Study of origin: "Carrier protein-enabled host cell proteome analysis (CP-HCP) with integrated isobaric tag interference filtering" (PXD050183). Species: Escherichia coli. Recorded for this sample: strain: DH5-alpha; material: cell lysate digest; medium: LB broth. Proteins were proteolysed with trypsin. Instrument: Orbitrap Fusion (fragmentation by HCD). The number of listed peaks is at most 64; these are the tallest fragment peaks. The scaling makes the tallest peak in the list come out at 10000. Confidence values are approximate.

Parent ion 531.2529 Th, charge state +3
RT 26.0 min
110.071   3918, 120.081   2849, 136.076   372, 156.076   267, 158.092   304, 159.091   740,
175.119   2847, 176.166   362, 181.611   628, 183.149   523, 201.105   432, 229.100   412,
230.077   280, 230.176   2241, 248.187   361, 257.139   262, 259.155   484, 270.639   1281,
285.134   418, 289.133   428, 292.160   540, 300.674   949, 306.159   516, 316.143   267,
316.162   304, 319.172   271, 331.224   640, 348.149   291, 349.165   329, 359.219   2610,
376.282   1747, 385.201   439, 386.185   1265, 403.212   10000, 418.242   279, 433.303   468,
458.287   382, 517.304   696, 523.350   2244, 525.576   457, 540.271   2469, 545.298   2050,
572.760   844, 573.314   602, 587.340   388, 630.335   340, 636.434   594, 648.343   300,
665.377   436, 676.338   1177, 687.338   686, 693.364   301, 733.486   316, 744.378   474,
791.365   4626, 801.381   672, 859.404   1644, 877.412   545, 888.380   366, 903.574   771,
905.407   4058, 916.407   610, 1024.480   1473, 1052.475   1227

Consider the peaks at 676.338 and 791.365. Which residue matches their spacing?
Peak-to-peak difference 115.027; matches aspartate (D), residue mass 115.027.

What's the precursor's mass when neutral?
It comes to 1590.737 Da, via (m/z − 1.00728) × 3.

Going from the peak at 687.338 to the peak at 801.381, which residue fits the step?
Subtraction gives 114.043, which matches the residue mass of asparagine (N) (114.043).

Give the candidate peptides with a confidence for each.
[TMT6plex]-EWMDNFHPMR (0.99)

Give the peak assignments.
[(175.12, "y(1)"), (306.16, "y(2)"), (403.21, "y(3)"), (540.27, "y(4)"), (270.64, "y(4)++"), (687.34, "y(5)"), (801.38, "y(6)"), (916.41, "y(7)"), (676.34, "b(3)"), (791.37, "b(4)"), (905.41, "b(5)"), (1052.48, "b(6)"), (158.09, "y(1)-NH3"), (289.13, "y(2)-NH3"), (385.20, "y(3)-H2O"), (386.19, "y(3)-NH3"), (888.38, "b(5)-NH3"), (648.34, "a(3)"), (877.41, "a(5)"), (1024.48, "a(6)"), (525.58, "parent-NH3+++"), (201.11, "PM-CO internal"), (229.10, "PM internal"), (230.08, "DN internal"), (257.14, "FH-CO internal"), (285.13, "FH internal"), (110.07, "imm. H"), (120.08, "imm. F"), (159.09, "imm. W")]